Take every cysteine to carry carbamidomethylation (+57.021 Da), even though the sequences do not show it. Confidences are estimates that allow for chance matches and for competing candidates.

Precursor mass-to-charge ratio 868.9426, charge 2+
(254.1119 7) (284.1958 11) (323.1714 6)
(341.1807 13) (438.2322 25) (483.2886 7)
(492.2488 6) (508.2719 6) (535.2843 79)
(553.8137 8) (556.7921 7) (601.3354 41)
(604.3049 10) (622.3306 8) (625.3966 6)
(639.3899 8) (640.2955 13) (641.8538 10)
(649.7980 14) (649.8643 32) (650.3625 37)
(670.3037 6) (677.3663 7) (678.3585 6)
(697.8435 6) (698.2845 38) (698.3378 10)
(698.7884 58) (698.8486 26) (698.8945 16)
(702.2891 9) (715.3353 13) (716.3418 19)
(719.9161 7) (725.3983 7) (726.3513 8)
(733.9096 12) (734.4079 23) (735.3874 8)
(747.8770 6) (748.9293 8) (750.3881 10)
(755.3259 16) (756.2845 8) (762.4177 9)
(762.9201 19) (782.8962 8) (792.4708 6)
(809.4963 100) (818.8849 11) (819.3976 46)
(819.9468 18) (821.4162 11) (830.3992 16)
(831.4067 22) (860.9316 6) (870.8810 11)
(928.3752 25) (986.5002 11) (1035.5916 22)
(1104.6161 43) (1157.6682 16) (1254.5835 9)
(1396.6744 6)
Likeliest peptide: GLLAQGLRPES[Phospho]PPPAGP - 0.99
From protein: Protein Niban 2 (NIBAN2, Q96TA1); Protein positions: 655-671; Taxon: Homo sapiens; Measured neutral mass: 1735.871 Da; Termini: one end was not made by the enzyme
Fragment annotation:
809.4963 → b8
535.2843 → y6
1104.6161 → b11-H3PO4
601.3354 → b12-H3PO4 2+
650.3625 → b13-H3PO4 2+ isotope
649.8643 → b13-H3PO4 2+
698.8486 → b13 2+
438.2322 → y5
928.3752 → y9
1035.5916 → b10
819.9468 → parent-H3PO4 2+
830.3992 → y9-H3PO4
341.1807 → y4
733.9096 → b15-H3PO4 2+
284.1958 → b3
986.5002 → y10-H3PO4
604.3049 → y7-H3PO4
702.2891 → y7
1254.5835 → y12
762.4177 → b16-H3PO4 2+
782.8962 → b15 2+
483.2886 → b5
323.1714 → y4-H2O
792.4708 → b8-NH3
678.3585 → y14-H3PO4 2+

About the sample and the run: Organism(s): Homo sapiens. The proteins were cleaved with trypsin. The peptides were measured on autoflex.